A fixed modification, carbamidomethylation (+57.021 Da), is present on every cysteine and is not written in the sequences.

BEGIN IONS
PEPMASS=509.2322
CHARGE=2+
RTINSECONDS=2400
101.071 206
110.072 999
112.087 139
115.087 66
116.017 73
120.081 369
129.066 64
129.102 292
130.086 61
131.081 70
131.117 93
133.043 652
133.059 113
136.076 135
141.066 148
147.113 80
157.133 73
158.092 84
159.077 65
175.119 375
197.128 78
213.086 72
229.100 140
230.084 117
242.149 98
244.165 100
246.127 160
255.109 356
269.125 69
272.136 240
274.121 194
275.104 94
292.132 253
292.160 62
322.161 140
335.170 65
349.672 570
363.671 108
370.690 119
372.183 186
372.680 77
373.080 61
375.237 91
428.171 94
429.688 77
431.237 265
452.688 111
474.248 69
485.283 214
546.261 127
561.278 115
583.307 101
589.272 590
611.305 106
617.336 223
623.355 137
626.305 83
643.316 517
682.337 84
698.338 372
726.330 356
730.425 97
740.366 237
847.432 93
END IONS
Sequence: unidentified
Neutral mass: 1016.450 Da

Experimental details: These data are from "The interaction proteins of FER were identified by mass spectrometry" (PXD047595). Taxon: Arabidopsis thaliana. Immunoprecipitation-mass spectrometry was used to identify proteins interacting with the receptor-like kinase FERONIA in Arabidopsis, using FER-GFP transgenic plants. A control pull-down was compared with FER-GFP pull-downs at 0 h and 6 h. Experimental condition: genotype: FER-GFP transgenic; treatment: FER-GFP pull-down. The digesting enzyme was trypsin. How were the spectra acquired? On Q Exactive Plus, using HCD.